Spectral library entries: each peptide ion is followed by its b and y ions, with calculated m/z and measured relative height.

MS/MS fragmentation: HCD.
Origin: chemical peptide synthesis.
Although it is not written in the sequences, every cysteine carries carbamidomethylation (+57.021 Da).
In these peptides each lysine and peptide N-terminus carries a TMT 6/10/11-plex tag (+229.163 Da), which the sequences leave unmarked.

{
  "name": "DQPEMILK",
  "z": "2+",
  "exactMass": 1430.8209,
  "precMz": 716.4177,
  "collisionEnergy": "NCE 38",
  "peaks": {"345.197": [1.00, "b1+"],"376.276": [0.67, "y1+"],"473.256": [0.73, "b2+"],"489.360": [0.54, "y2+"],"570.308": [0.07, "b3+"],"602.444": [0.22, "y3+"],"699.351": [0.35, "b4+"],"733.484": [0.20, "y4+"],"830.392": [0.41, "b5+"],"862.527": [0.07, "y5+"],"943.476": [0.28, "b6+"],"959.580": [0.54, "y6+"],"1056.560": [0.13, "b7+"],"1087.638": [0.08, "y7+"]}
}

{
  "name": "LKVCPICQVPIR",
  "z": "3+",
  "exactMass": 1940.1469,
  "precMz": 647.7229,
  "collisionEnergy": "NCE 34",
  "peaks": {"175.119": [0.71, "y1+"],"343.254": [0.36, "b1+"],"350.760": [0.37, "b2++"],"385.256": [0.39, "y3+"],"400.294": [0.45, "b3++"],"480.309": [1.00, "b4++"],"484.324": [0.14, "y4+"],"491.779": [0.14, "y8++"],"528.836": [0.10, "b5++"],"585.378": [0.61, "b6++"],"612.383": [0.12, "y5+"],"665.393": [0.47, "b7++"],"729.422": [0.53, "b8++"],"772.413": [0.52, "y6+"],"778.956": [0.15, "b9++"],"799.957": [0.29, "y11++"],"885.497": [0.13, "y7+"],"959.611": [0.12, "b4+"],"982.550": [0.89, "y8+"],"1142.581": [0.45, "y9+"],"1241.649": [0.16, "y10+"]}
}

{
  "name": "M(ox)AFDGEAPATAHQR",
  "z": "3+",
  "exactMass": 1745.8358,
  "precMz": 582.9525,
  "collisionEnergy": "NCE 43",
  "peaks": {"175.119": [0.50, "y1+"],"220.622": [0.17, "y3++"],"256.140": [0.04, "y4++"],"303.178": [0.22, "y2+"],"306.664": [0.08, "y5++"],"342.183": [0.08, "y6++"],"377.206": [0.40, "b1+"],"390.709": [0.21, "y7++"],"440.236": [0.32, "y3+"],"448.243": [0.74, "b2+"],"511.274": [0.39, "y4+"],"595.311": [0.29, "b3+"],"612.321": [0.84, "y5+"],"683.358": [0.77, "y6+"],"710.338": [0.25, "b4+"],"767.360": [0.39, "b5+"],"780.411": [1.00, "y7+"],"851.448": [0.10, "y8+"],"896.402": [0.35, "b6+"],"967.439": [0.07, "b7+"]}
}

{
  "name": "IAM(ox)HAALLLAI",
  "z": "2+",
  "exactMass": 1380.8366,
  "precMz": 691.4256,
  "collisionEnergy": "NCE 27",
  "peaks": {"203.139": [0.02, "y2+"],"316.223": [0.02, "y3+"],"385.215": [0.06, "b5++"],"420.734": [0.25, "b6++"],"429.307": [0.01, "y4+"],"477.276": [0.73, "b7++"],"533.818": [1.00, "b8++"],"590.360": [0.63, "b9++"],"625.878": [0.45, "b10++"],"698.386": [0.01, "b4+"],"769.423": [0.02, "b5+"],"840.460": [0.03, "b6+"],"953.544": [0.03, "b7+"],"1066.628": [0.03, "b8+"]}
}

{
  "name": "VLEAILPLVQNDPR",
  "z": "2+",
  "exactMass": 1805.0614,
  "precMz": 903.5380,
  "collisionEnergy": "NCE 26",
  "peaks": {"175.119": [0.01, "y1+"],"272.172": [1.00, "y2+"],"329.239": [0.09, "b1+"],"442.323": [0.05, "b2+"],"571.365": [0.08, "b3+"],"629.300": [0.02, "y5+"],"642.402": [0.08, "b4+"],"755.486": [0.14, "b5+"],"868.570": [0.31, "b6+"],"938.505": [0.16, "y8+"],"1051.589": [0.07, "y9+"],"1078.707": [0.02, "b8+"],"1164.674": [0.03, "y10+"],"1177.776": [0.03, "b9+"],"1235.711": [0.05, "y11+"],"1305.834": [0.01, "b10+"],"1364.753": [0.03, "y12+"],"1477.837": [0.06, "y13+"],"1534.904": [0.39, "b12+"]}
}

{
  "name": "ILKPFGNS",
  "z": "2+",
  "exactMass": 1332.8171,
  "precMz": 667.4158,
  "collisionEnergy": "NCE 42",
  "peaks": {"220.093": [0.04, "y2+"],"277.114": [0.01, "y3+"],"343.254": [1.00, "b1+"],"424.183": [0.04, "y4+"],"455.828": [0.02, "b4++"],"456.338": [0.52, "b2+"],"521.235": [0.28, "y5+"],"529.362": [0.12, "b5++"],"557.873": [0.09, "b6++"],"614.895": [0.11, "b7++"],"813.596": [0.04, "b3+"],"878.493": [0.16, "y6+"],"991.577": [0.13, "y7+"]}
}

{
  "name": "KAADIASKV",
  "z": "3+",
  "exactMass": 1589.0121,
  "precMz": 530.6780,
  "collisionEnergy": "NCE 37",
  "peaks": {"118.086": [0.01, "y1+"],"294.218": [0.05, "b1++"],"329.736": [0.05, "b2++"],"365.255": [0.10, "b3++"],"422.768": [1.00, "b4++"],"431.266": [0.03, "y6++"],"475.344": [0.06, "y2+"],"479.310": [0.14, "b5++"],"514.829": [0.13, "b6++"],"558.345": [0.05, "b7++"],"562.376": [0.14, "y3+"],"587.428": [0.02, "b1+"],"633.413": [0.18, "y4+"],"746.497": [0.22, "y5+"],"844.529": [0.08, "b4+"],"861.524": [0.06, "y6+"],"932.561": [0.03, "y7+"],"957.613": [0.03, "b5+"],"1003.599": [0.04, "y8+"],"1028.651": [0.03, "b6+"],"1115.682": [0.01, "b7+"]}
}

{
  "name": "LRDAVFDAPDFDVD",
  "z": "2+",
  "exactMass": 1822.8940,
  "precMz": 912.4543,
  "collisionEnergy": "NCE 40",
  "peaks": {"233.113": [0.03, "y2+"],"343.254": [0.09, "b1+"],"499.355": [0.04, "b2+"],"523.795": [1.00, "b7++"],"559.314": [0.14, "b8++"],"607.840": [0.06, "b9++"],"614.382": [0.11, "b3+"],"665.354": [0.27, "b10++"],"685.419": [0.05, "b4+"],"784.488": [0.07, "b5+"],"796.401": [0.09, "b12++"],"931.556": [0.07, "b6+"],"1046.583": [0.54, "b7+"],"1117.620": [0.08, "b8+"],"1329.700": [0.05, "b10+"]}
}

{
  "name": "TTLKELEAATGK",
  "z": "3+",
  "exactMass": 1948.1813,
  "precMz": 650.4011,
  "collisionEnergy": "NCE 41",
  "peaks": {"267.676": [0.03, "y3++"],"331.218": [0.49, "b1+"],"376.276": [0.39, "y1+"],"432.266": [0.38, "b2+"],"433.297": [0.69, "y2+"],"451.807": [0.29, "b4++"],"516.329": [1.00, "b5++"],"534.345": [0.66, "y3+"],"545.350": [0.21, "b3+"],"572.871": [0.40, "b6++"],"605.382": [0.54, "y4+"],"637.392": [0.83, "b7++"],"672.911": [0.41, "b8++"],"676.419": [0.56, "y5+"],"702.927": [0.10, "y9++"],"708.429": [0.21, "b9++"],"758.953": [0.08, "b10++"],"759.469": [0.17, "y10++"],"787.464": [0.08, "b11++"],"805.462": [0.29, "y6+"],"809.993": [0.13, "y11++"],"902.608": [0.04, "b4+"],"918.546": [0.17, "y7+"],"1031.650": [0.06, "b5+"],"1047.588": [0.11, "y8+"],"1144.734": [0.03, "b6+"],"1273.777": [0.02, "b7+"],"1344.814": [0.02, "b8+"]}
}

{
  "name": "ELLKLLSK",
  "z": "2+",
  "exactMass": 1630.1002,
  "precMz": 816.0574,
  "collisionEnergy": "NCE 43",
  "peaks": {"359.213": [1.00, "b1+"],"376.276": [0.51, "y1+"],"463.308": [0.61, "y2+"],"471.823": [0.16, "b4++"],"472.297": [0.90, "b2+"],"523.871": [0.11, "y5++"],"528.365": [0.17, "b5++"],"576.392": [0.44, "y3+"],"580.413": [0.08, "y6++"],"584.907": [0.07, "b6++"],"585.381": [0.59, "b3+"],"636.955": [0.19, "y7++"],"689.476": [0.49, "y4+"],"942.639": [0.61, "b4+"],"1046.734": [0.14, "y5+"],"1055.723": [0.31, "b5+"],"1159.818": [0.09, "y6+"],"1168.807": [0.14, "b6+"],"1255.839": [0.05, "b7+"],"1272.902": [0.07, "y7+"]}
}

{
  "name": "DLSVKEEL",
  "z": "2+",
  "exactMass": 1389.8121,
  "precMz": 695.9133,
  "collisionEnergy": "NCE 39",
  "peaks": {"345.197": [1.00, "b1+"],"458.281": [0.38, "b2+"],"501.323": [0.21, "b5++"],"545.313": [0.73, "b3+"],"565.845": [0.32, "b6++"],"630.366": [0.30, "b7++"],"644.382": [0.34, "b4+"],"747.445": [0.30, "y4+"],"846.513": [0.17, "y5+"],"933.545": [0.20, "y6+"],"1046.630": [0.18, "y7+"]}
}